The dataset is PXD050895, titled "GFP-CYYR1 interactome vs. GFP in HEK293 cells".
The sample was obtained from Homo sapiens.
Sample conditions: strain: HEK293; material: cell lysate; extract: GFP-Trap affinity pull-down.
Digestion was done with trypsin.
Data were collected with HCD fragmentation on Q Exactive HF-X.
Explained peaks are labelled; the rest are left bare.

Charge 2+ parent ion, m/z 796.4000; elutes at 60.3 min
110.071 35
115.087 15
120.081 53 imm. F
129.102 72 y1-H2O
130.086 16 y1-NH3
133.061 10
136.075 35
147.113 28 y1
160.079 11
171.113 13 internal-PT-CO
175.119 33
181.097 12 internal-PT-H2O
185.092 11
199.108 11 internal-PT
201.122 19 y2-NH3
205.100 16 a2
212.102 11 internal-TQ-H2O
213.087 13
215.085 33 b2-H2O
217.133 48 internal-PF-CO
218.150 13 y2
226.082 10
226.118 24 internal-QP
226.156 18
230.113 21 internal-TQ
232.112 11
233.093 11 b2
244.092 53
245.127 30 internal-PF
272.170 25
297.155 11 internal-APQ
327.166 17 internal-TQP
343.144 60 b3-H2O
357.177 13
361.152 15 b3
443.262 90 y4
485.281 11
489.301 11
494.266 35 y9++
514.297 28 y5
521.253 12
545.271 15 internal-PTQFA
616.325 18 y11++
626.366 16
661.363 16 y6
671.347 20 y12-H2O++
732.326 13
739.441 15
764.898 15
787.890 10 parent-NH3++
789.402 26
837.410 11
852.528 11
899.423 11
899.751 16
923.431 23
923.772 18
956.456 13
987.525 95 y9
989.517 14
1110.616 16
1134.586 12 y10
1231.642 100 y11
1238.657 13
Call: MTQPFPTQFAPQAK 99%
PTMs: none
Calculated mass: 1590.7864 Da
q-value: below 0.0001
Organism: Homo sapiens